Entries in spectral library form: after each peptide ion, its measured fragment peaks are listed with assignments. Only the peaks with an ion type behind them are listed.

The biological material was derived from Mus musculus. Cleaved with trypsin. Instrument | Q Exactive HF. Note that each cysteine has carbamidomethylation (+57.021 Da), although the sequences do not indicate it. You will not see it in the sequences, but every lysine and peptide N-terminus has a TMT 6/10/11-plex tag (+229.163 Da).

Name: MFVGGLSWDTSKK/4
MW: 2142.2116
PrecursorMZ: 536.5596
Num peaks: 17
120.0812 35 imm F
159.0919 44 imm W
230.1703 100 intact tag
361.2099 15 b1
376.2757 53 y1
410.7845 5 y3^2
461.3101 26 y4^2
480.2843 5 a2
508.2796 38 b2
509.8185 5 y5-H2O^2
518.8237 25 y5^2
607.3472 16 b3
611.8629 14 y6^2
655.3781 5 y7^2
664.3692 20 b4
721.3902 38 b5
1292.7233 16 y7-NH3
Est. probability: 0.99